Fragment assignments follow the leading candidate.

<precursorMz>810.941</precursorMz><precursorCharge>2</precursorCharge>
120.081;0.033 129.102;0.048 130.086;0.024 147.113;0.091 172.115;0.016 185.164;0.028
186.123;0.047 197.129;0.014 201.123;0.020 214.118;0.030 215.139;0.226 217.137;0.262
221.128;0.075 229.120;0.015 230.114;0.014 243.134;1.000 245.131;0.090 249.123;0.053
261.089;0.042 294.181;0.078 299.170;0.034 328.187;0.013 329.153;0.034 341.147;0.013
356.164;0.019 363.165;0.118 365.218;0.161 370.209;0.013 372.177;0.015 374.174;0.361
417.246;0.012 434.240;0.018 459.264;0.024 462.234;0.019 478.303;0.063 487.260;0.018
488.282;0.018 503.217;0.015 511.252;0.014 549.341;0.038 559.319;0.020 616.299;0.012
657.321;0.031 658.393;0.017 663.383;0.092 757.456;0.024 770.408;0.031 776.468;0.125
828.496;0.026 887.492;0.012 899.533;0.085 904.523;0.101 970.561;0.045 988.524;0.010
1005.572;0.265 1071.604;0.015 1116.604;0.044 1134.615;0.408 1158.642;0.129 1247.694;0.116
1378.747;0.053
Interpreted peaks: {"147.113": "y1 +K", "294.181": "y2 +F", "365.218": "y3 +A", "478.303": "y4 +I", "549.341": "y5 +A", "663.383": "y6 +N", "776.468": "y7 +L", "904.523": "y8 +Q", "1005.572": "y9 +T", "1134.615": "y10 +E", "1247.694": "y11 +I", "1378.747": "y12 +M", "243.134": "b2 +LE", "374.174": "b3 +M", "487.260": "b4 +I", "616.299": "b5 +E", "129.102": "y1-H2O", "130.086": "y1-NH3", "887.492": "y8-NH3", "1116.604": "y10-H2O", "356.164": "b3-H2O", "215.139": "a2", "459.264": "a4", "217.137": "internal MI-CO", "230.114": "internal TQ", "245.131": "internal MI", "261.089": "internal EM", "299.170": "internal LNA", "370.209": "internal NAIA", "503.217": "internal EMIE", "120.081": "imm F"}
Rank 1: LEMIETQLNAIAFK - 99%
Chemical formula: C73H121N17O22S; Theoretical neutral mass: 1619.8593 Da; Explained intensity: 79%; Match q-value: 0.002; Taxon: Nitrososphaera viennensis; Precursor neutral mass: 1619.867 Da; Order taken from the database: L1-E2

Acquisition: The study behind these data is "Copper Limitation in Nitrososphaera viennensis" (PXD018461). The sample under study is from Nitrososphaera viennensis EN76. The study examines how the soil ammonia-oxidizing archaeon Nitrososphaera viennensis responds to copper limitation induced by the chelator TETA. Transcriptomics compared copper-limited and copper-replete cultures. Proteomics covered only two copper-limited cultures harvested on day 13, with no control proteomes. Experimental condition: strain: EN76; material: cells; treatment: copper limitation (TETA chelator); time: 13 days; extract: TRIzol protein extract. The digest was prepared with trypsin. Instrument = Q Exactive Plus. Charge deconvolution was applied to those fragments whose charge was readable.